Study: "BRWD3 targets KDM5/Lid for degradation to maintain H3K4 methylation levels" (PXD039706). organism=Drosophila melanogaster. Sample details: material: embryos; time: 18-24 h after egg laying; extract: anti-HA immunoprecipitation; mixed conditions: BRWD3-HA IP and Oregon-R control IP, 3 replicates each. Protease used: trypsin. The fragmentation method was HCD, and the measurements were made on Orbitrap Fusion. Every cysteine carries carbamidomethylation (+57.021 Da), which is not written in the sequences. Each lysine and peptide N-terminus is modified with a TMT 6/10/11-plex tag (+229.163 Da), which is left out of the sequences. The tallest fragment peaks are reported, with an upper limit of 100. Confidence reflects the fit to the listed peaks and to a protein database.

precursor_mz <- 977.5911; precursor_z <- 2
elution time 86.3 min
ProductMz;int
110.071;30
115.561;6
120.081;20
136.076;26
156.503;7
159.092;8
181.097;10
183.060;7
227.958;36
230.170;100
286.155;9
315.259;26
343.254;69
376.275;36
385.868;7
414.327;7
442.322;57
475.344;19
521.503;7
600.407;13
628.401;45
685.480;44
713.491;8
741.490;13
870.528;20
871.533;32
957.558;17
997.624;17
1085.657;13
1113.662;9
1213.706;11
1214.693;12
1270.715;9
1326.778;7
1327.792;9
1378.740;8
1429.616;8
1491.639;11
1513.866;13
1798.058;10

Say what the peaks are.
376.275 (y1) | 475.344 (y2) | 685.480 (y4) | 997.624 (y7) | 1213.706 (y9) | 1326.778 (y10) | 343.254 (b1) | 442.322 (b2) | 628.401 (b3) | 741.490 (b4) | 870.528 (b5) | 957.558 (b6) | 315.259 (a1) | 414.327 (a2) | 600.407 (a3) | 713.491 (a4) | 286.155 (int(VW)) | 159.092 (immonium W) | 230.170 (whole tag) | 1327.792 (y10 isotope)

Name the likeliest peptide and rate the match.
{"LVWIESPTNPLVK": "99%"}

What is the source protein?
cystathionine gamma-lyase (Cth, O97121), residues 145 to 157.

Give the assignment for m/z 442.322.
m/z 442.322 is labelled b2, which refers to the first 2 residues (LV), charge 1+.